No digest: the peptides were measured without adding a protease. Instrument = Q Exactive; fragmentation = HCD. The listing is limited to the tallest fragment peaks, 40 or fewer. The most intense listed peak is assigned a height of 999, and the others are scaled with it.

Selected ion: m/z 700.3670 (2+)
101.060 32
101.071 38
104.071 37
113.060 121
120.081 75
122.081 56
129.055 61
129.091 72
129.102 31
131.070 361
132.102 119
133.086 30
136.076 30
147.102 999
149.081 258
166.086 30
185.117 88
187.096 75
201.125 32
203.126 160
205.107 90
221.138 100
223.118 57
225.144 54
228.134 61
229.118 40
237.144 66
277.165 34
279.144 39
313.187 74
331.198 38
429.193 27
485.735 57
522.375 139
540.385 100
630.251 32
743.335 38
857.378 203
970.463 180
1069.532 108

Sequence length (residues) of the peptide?
Residue count: 12.

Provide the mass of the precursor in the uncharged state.
A neutral mass of 1398.719 Da follows from (m/z − 1.00728) × 2.

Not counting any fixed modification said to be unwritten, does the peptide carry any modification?
Negative.

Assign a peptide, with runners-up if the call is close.
HEFTDLNLVQAL (0.99)

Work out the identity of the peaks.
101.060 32 ?
101.071 38 imm Q
104.071 37 ?
113.060 121 ?
120.081 75 imm F
122.081 56 ?
129.055 61 ?
129.091 72 ?
129.102 31 ?
131.070 361 ?
132.102 119 y1
133.086 30 ?
136.076 30 ?
147.102 999 ?
149.081 258 ?
166.086 30 ?
185.117 88 ?
187.096 75 ?
201.125 32 ?
203.126 160 ?
205.107 90 ?
221.138 100 ?
223.118 57 ?
225.144 54 ?
228.134 61 ?
229.118 40 ?
237.144 66 ?
277.165 34 ?
279.144 39 ?
313.187 74 y3-H2O
331.198 38 y3
429.193 27 b7^2+
485.735 57 b8^2+
522.375 139 ?
540.385 100 ?
630.251 32 b5
743.335 38 b6
857.378 203 b7
970.463 180 b8
1069.532 108 b9

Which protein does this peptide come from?
Cytohesin-1 (CYTH1, Q15438), residues 134 to 145 (shared; other genes: 1).

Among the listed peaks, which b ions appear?
b5, b6, b7, b8 and b9.